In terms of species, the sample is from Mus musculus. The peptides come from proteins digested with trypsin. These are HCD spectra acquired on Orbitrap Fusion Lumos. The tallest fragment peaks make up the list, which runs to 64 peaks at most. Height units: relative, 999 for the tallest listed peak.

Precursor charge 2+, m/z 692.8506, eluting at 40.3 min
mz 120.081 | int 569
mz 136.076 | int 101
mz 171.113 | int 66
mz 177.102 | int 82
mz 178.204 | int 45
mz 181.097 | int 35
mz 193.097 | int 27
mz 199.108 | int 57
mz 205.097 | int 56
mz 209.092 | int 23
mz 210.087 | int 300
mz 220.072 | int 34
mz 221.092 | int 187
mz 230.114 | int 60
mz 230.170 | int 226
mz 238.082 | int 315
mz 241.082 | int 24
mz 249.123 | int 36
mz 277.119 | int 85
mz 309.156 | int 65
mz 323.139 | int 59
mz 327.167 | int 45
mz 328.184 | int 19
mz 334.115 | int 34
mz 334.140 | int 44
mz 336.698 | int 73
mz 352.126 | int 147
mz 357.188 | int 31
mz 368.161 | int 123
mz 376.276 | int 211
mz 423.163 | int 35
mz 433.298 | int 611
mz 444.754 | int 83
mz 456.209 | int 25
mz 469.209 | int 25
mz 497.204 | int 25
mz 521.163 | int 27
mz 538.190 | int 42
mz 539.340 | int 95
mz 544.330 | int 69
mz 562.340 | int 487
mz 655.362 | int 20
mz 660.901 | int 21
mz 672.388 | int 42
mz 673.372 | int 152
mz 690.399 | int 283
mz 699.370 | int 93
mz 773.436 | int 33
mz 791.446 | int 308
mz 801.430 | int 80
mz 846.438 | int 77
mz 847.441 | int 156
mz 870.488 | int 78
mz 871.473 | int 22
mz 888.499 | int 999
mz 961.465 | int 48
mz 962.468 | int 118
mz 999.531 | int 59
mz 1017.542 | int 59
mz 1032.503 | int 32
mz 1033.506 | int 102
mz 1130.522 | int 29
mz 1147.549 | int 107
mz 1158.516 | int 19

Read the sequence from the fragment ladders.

With m/z 692.8506 and charge 2+, the precursor has a neutral mass of 1383.687 Da.

y series, read from the C-terminus, starting from water plus a proton (19.018):
y1 376.276: +357.258 = K(+229.16)
y2 433.298: +57.022 = G
y3 562.340: +129.042 = E
y4 690.399: +128.059 = Q
y5 791.446: +101.047 = T
y6 888.499: +97.053 = P
y7 1017.542: +129.043 = E
Gap from the last y ion to MH+: 367.15 = a stretch of undetermined residues

b ladder, starting at 1.007 for a proton, read from the N-terminus:
b2 221.092: +220.085 = a gap (could be G + Y, in either order)
b3 368.161: +147.069 = F
b4 497.204: +129.043 = E

What the steps support is <gap 220.085>FEPTQEGK[TMT6plex]; they leave the rest open.

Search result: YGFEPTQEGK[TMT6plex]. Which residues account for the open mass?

220.085 Da is YG, whose residues add up to 220.085.
The peptide's calculated mass is 1383.687 Da.

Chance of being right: 99%
Explained peaks: 376.276 = y1; 433.298 = y2; 562.340 = y3; 690.399 = y4; 791.446 = y5; 888.499 = y6; 444.754 = y6^2; 1017.542 = y7; 221.092 = b2; 368.161 = b3; 497.204 = b4; 544.330 = y3-H2O; 672.388 = y4-H2O; 673.372 = y4-NH3; 773.436 = y5-H2O; 870.488 = y6-H2O; 871.473 = y6-NH3; 999.531 = y7-H2O; 193.097 = a2; 469.209 = a4; 171.113 = internal PT-CO; 177.102 = internal GF-CO; 181.097 = internal PT-H2O; 199.108 = internal PT; 205.097 = internal GF; 230.114 = internal TQ; 249.123 = internal FE-CO; 277.119 = internal FE; 309.156 = internal PTQ-H2O; 327.167 = internal PTQ; 334.140 = internal GFE; 456.209 = internal EPTQ; 120.081 = imm F; 136.076 = imm Y; 230.170 = tag ion